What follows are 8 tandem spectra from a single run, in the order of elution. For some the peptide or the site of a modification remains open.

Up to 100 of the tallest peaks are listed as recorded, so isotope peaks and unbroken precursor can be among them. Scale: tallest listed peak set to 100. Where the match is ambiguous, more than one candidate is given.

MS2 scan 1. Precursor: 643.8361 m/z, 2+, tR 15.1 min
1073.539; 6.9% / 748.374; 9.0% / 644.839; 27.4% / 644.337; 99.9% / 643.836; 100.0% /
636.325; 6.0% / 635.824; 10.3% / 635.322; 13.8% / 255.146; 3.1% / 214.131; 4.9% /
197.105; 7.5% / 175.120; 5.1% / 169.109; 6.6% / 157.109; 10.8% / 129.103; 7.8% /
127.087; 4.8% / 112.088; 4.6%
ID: RGPP(+15.99)GPP(+15.99)GPP(+15.99)GPR [less likely, 30%]
Labelled peaks:
112.088  Imm-R-NH3
157.109  y1-H2O+
175.120  y1+
197.105  b2-NH3+
214.131  b2+
255.146  y2-NH3+
635.322  parent-NH3++
635.824  parent-NH3++ isotope
636.325  parent-NH3++ 2nd isotope
643.836  parent++
644.337  parent++ isotope
644.839  parent++ 2nd isotope
748.374  b8+
1073.539  y11+

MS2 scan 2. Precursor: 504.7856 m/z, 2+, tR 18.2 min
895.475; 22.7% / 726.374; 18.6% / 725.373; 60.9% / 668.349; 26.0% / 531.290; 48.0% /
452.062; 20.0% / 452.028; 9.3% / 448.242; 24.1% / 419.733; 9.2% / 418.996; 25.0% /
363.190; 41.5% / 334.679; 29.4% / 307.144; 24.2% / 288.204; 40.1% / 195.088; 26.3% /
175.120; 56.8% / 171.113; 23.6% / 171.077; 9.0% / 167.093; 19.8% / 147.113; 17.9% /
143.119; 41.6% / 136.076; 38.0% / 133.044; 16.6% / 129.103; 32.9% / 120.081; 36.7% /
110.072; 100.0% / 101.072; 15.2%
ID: LGLGHNQ(+0.98)IR [more likely than not, 65%] / LGLGHN(+0.98)QIR [less likely, 35%]
Labelled peaks, taking the likeliest candidate:
110.072  Imm-H
143.119  a2+
167.093  internal GH-CO
171.113  b2+
175.120  y1+
195.088  internal GH
288.204  y2+
334.679  y5++
363.190  y6++
419.733  y7++
448.242  y8++
531.290  y4+
668.349  y5+
725.373  y6+
726.374  y6+ isotope
895.475  y8+

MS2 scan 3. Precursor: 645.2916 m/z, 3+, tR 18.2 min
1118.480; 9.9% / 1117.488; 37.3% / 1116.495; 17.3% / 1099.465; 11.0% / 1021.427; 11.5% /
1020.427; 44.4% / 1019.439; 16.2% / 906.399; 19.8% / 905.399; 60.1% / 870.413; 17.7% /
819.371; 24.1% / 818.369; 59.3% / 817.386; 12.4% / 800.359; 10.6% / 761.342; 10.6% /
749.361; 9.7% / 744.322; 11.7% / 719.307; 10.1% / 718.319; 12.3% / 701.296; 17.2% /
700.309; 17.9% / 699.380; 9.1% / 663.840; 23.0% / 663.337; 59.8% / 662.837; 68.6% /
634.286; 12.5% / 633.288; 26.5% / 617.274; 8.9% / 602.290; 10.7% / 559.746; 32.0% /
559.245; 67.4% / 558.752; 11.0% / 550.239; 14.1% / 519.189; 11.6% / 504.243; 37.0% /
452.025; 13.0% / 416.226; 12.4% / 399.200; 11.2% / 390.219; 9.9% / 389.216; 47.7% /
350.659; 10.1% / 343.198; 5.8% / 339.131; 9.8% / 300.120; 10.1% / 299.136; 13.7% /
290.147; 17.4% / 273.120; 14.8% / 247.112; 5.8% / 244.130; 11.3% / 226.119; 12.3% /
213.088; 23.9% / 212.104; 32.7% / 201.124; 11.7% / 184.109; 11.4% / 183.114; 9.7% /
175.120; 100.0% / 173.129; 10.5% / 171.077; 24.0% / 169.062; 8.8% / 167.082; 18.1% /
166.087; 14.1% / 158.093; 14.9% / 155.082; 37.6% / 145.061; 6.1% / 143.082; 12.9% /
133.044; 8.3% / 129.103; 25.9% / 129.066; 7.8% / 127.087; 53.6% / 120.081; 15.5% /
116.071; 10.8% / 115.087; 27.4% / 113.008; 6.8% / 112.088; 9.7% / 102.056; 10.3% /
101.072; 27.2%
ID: KDNC(+57.02)VTVPN(+0.98)SGQEDVDR [almost certain, 98%]
Theoretical neutral mass: 1932.8483 Da
Order not shown by the fragments: K1-D2, N3-V5
Labelled peaks:
101.072  Imm-Q
102.056  Imm-E
112.088  Imm-R-NH3
133.044  Imm-C(cam)
145.061  internal SG
158.093  y1-NH3+
171.077  b3-NH3++
173.129  internal VT-CO
175.120  y1+
183.114  internal VT-H2O
201.124  internal VT
213.088  internal PN(+0.98)
226.119  b2-H2O+
244.130  b2+
273.120  y2-NH3+
290.147  y2+
300.120  internal PN(+0.98)S
350.659  b6-H2O++
389.216  y3+
390.219  y3+ isotope
504.243  y4+
550.239  b10-NH3++
558.752  b10++
559.245  y10++
559.746  y10++ isotope
617.274  b5+
633.288  y5+
634.286  y5+ isotope
700.309  b6-H2O+
701.296  b6-NH3+
718.319  b6+
744.322  y6-NH3+
761.342  y6+
800.359  b7-NH3+
817.386  b7+
818.369  y7+
819.371  y7+ isotope
905.399  y8+
906.399  y8+ isotope
1020.427  y9+
1021.427  y9+ isotope
1099.465  b10-NH3+
1116.495  b10+
1117.488  y10+

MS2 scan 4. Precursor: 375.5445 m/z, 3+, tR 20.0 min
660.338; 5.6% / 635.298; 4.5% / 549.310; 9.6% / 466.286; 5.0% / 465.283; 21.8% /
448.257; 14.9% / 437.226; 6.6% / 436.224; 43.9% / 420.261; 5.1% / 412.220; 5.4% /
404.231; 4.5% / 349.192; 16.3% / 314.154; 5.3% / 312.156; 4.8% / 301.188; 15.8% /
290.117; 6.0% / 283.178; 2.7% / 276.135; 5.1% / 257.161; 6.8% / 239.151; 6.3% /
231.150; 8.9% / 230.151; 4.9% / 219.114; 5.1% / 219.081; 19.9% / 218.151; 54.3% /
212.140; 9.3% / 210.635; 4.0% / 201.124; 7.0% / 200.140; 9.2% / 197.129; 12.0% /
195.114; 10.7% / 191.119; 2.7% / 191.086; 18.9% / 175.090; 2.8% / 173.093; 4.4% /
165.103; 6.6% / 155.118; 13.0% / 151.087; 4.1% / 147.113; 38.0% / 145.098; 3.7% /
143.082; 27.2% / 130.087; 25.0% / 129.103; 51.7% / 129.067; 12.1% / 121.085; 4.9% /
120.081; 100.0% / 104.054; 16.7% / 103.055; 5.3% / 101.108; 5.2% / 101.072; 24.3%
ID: KTAFQISMAK [almost certain, 99%]
Theoretical neutral mass: 1123.6060 Da
Order not shown by the fragments: K1-T2
Labelled peaks:
101.072  Imm-Q
101.108  a1+
104.054  Imm-M
120.081  Imm-F
121.085  Imm-F isotope
129.103  y1-H2O+
130.087  y1-NH3+
145.098  internal TA-CO
147.113  y1+
173.093  internal TA
191.086  internal SM-CO
191.119  internal AF-CO
200.140  y2-H2O+
201.124  y2-NH3+
212.140  b2-H2O+
218.151  y2+
219.081  internal SM
219.114  internal AF
230.151  b2+
276.135  internal FQ
283.178  b3-H2O+
290.117  internal SMA
301.188  b3+
349.192  y3+
420.261  a4+
436.224  y4+
437.226  y4+ isotope
448.257  b4+
549.310  y5+
660.338  y6-NH3+

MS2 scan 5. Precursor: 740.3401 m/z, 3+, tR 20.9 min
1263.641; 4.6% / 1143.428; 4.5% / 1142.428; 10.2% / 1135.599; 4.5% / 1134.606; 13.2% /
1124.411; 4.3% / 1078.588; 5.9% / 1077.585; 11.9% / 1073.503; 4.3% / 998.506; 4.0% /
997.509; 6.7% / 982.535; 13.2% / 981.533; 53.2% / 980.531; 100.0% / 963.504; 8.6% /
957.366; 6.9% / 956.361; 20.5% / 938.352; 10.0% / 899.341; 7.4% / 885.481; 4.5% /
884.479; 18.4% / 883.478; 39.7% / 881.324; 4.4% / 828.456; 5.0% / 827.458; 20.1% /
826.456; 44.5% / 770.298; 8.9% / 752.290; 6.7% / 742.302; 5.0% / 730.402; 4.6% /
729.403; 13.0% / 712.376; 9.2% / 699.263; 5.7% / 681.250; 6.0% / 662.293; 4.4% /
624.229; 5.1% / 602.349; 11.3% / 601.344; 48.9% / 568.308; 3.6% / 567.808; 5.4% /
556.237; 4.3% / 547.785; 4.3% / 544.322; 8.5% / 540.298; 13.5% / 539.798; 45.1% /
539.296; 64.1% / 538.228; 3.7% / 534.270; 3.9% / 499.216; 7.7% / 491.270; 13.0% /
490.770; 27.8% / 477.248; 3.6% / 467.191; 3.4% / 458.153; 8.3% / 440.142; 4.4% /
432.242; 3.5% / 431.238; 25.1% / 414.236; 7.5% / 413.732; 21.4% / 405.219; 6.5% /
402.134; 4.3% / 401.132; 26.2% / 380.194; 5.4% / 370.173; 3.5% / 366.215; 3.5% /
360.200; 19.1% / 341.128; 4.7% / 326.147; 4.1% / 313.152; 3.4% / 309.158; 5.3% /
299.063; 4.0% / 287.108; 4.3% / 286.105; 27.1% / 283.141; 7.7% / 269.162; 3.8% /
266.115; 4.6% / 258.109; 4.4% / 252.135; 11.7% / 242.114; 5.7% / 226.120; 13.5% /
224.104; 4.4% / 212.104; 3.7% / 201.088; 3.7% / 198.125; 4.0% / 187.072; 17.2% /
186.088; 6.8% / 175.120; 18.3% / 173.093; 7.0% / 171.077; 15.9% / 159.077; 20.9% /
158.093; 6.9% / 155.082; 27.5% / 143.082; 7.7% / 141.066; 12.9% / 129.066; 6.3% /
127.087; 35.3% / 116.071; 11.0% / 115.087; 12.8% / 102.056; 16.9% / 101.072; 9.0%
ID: GEP(+15.99)GDDGPSGAEGPPGPQGLAGQR [more likely than not, 65%] / GEPGDDGP(+15.99)SGAEGPPGPQGLAGQR [less likely, 5%]
Labelled peaks, taking the likeliest candidate:
101.072  Imm-Q
102.056  Imm-E
127.087  internal GP-CO
129.066  internal GA
143.082  internal P(+15.99)G-CO
155.082  internal GP
158.093  y1-NH3+
159.077  a2+
171.077  internal P(+15.99)G
173.093  internal AE-CO
175.120  y1+
186.088  internal QG
187.072  b2+
198.125  internal PQ-CO
201.088  internal AE
224.104  internal GPS-H2O
226.120  internal PQ
242.114  internal GPS
252.135  internal GPP
258.109  internal GAE
283.141  internal GPQ
286.105  internal P(+15.99)GD
287.108  internal P(+15.99)GD isotope
309.158  internal GPPG
313.152  internal PSGA
360.200  y3+
380.194  internal PGPQ
401.132  internal P(+15.99)GDD
402.134  internal P(+15.99)GDD isotope
405.219  y8-NH3++
413.732  y8++
414.236  y8++ isotope
431.238  y4+
432.242  y4+ isotope
458.153  internal P(+15.99)GDDG
477.248  internal PPGPQ
490.770  y10++
491.270  y10++ isotope
499.216  internal PSGAEG
534.270  internal PPGPQG
539.296  y11++
539.798  y11++ isotope
540.298  y11++ 2nd isotope
544.322  y5+
567.808  y12++
568.308  y12++ isotope
601.344  y6+
602.349  y6+ isotope
712.376  y7-NH3+
729.403  y7+
730.402  y7+ isotope
826.456  y8+
827.458  y8+ isotope
828.456  y8+ 2nd isotope
883.478  y9+
884.479  y9+ isotope
885.481  y9+ 2nd isotope
938.352  b11-H2O+
956.361  b11+
957.366  b11+ isotope
963.504  y10-NH3+
980.531  y10+
981.533  y10+ isotope
982.535  y10+ 2nd isotope
1077.585  y11+
1078.588  y11+ isotope
1124.411  b13-H2O+
1134.606  y12+
1142.428  b13+
1143.428  b13+ isotope
1263.641  y13+

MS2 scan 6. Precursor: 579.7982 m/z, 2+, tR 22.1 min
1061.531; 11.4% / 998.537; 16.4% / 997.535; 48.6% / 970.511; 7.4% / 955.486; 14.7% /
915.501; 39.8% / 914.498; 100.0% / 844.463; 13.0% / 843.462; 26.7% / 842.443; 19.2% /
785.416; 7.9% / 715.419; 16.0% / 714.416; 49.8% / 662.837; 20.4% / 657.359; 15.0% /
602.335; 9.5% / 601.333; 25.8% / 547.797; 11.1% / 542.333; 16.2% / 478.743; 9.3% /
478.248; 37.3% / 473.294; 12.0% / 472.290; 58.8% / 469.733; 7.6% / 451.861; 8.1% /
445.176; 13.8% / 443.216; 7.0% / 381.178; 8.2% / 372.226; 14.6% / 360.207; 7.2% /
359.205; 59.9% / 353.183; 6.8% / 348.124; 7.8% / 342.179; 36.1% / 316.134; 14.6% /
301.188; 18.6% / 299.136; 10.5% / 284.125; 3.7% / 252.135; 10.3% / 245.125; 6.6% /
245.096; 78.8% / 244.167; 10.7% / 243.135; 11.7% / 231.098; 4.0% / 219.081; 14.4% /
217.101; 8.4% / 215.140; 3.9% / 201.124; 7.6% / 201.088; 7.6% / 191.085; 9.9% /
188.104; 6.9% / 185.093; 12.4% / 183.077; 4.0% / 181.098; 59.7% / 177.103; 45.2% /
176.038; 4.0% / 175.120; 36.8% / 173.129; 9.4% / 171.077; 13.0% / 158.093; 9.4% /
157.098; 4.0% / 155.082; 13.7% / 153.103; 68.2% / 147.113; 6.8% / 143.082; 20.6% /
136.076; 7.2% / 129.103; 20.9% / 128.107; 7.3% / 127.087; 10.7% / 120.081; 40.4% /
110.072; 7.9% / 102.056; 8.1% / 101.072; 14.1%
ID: PM(+15.99)AELEIPSR [highly likely, 90%] / P(+15.99)MAELEIPSR [less likely, 10%]
Theoretical neutral mass: 1157.5751 Da
Order not shown by the fragments: P8-S9
Labelled peaks, taking the likeliest candidate:
102.056  Imm-E
157.098  internal PS-CO
158.093  y1-NH3+
175.120  y1+
181.098  b2-CH4SO+
183.077  internal AE-H2O
185.093  internal PS
191.085  internal M(+15.99)A-CO
201.088  internal AE
215.140  internal EL-CO
217.101  a2+
219.081  internal M(+15.99)A
243.135  internal EL
245.096  b2+
245.125  y2-NH3+
252.135  b3-CH4SO+
316.134  b3+
342.179  y3-NH3+
348.124  internal M(+15.99)AE
359.205  y3+
360.207  y3+ isotope
381.178  b4-CH4SO+
443.216  internal AELE
445.176  b4+
472.290  y4+
473.294  y4+ isotope
547.797  parent-CH4SO++
601.333  y5+
602.335  y5+ isotope
714.416  y6+
715.419  y6+ isotope
843.462  y7+
844.463  y7+ isotope
914.498  y8+
915.501  y8+ isotope
997.535  y9-CH4SO+
998.537  y9-CH4SO+ isotope
1061.531  y9+

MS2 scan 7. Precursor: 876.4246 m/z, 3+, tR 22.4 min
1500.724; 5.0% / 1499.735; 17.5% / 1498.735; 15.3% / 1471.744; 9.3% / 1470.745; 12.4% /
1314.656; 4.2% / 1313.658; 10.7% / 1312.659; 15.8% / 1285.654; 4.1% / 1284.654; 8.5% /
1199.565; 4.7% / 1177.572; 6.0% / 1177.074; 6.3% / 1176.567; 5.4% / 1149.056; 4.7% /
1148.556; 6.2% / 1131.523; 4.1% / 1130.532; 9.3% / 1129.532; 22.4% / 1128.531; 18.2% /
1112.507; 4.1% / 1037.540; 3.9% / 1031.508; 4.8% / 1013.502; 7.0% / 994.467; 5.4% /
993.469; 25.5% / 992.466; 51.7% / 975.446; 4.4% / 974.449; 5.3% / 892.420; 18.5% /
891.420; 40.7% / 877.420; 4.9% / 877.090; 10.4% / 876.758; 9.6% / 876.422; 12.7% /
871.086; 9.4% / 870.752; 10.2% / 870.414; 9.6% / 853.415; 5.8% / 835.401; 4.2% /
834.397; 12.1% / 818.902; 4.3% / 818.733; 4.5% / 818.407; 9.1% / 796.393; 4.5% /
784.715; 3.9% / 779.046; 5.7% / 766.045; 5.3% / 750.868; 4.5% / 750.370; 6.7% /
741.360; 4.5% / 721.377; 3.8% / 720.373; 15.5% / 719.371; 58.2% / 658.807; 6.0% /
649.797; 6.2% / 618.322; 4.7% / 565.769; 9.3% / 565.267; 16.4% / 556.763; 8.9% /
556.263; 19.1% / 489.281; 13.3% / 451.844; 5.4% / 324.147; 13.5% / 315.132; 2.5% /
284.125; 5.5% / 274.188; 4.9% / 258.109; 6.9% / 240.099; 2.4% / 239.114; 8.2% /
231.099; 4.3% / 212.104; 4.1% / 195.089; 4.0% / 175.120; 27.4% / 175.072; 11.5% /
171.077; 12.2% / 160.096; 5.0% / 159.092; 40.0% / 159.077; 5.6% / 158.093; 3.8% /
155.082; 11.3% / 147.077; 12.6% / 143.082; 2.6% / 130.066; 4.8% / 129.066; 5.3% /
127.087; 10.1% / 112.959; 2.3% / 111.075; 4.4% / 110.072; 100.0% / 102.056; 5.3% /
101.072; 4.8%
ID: SSTGPGEQLRN(+0.98)ALWHTGDTESQVR [almost certain, 98%]
Theoretical neutral mass: 2626.2372 Da
Order not shown by the fragments: G4-R10, S21-Q22
Labelled peaks:
101.072  Imm-Q
102.056  Imm-E
110.072  Imm-H
111.075  Imm-H isotope
127.087  internal GP-CO
147.077  a2+
155.082  internal GP
158.093  y1-NH3+
159.077  internal TG
159.092  Imm-W
160.096  Imm-W isotope
175.072  b2+
175.120  y1+
212.104  internal GPG
231.099  internal TE
239.114  internal HT
258.109  b3-H2O+
274.188  y2+
284.125  internal PGE
315.132  b4-H2O+
324.147  internal WH
489.281  y4+
556.263  b11-NH3++
556.763  b11-NH3++ isotope
565.267  y10++
565.769  y10++ isotope
618.322  y5+
649.797  y11-NH3++
719.371  y6+
720.373  y6+ isotope
721.377  y6+ 2nd isotope
741.360  b14-NH3++
750.370  y13++
750.868  y13++ isotope
784.715  y21+++
818.407  b15++
818.902  b15++ isotope
834.397  y7+
835.401  y7+ isotope
870.414  parent-H2O+++
870.752  parent-H2O+++ isotope
871.086  parent-H2O+++ 2nd isotope
876.422  parent+++
876.758  parent+++ isotope
877.090  parent+++ 2nd isotope
877.420  parent+++ 3rd isotope
891.420  y8+
892.420  y8+ isotope
974.449  y9-H2O+
975.446  y9-H2O+ isotope
992.466  y9+
993.469  y9+ isotope
994.467  y9+ 2nd isotope
1013.502  b10+
1112.507  y10-NH3+
1128.531  b11+
1129.532  y10+
1130.532  y10+ isotope
1176.567  y21++
1177.074  y21++ isotope
1177.572  y21++ 2nd isotope
1199.565  b12+
1284.654  a13+
1285.654  a13+ isotope
1312.659  b13+
1313.658  b13+ isotope
1314.656  b13+ 2nd isotope
1470.745  a14+
1471.744  a14+ isotope
1498.735  b14+
1499.735  y13+

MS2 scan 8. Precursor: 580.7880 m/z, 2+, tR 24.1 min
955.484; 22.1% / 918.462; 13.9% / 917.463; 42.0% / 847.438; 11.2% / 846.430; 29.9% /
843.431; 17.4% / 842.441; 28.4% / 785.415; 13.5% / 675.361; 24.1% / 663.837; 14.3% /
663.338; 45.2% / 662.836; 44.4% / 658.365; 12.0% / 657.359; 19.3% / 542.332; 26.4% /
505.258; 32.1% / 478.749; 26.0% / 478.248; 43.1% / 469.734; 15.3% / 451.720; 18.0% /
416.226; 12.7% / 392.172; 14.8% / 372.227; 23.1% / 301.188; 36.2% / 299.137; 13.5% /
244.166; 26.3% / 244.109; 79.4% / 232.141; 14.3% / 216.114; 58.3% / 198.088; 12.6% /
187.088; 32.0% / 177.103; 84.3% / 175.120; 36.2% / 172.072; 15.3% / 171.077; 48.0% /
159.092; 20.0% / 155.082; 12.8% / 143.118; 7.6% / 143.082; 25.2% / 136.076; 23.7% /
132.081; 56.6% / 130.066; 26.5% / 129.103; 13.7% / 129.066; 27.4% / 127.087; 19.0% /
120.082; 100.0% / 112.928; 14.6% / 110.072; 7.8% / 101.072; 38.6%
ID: GWAGNGILC(+57.02)GR [almost certain, 99%]
Theoretical neutral mass: 1159.5557 Da
Order not shown by the fragments: G1-W2, G4-N5, G6-I7
Labelled peaks:
159.092  Imm-W
175.120  y1+
216.114  a2+
232.141  y2+
244.109  b2+
392.172  y3+
505.258  y4+
675.361  y6+
846.430  y8+
847.438  y8+ isotope
917.463  y9+
918.462  y9+ isotope

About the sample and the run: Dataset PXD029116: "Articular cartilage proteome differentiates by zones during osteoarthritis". Biological source: Homo sapiens. Cleavage enzyme: trypsin. Acquisition instrument: Q Exactive.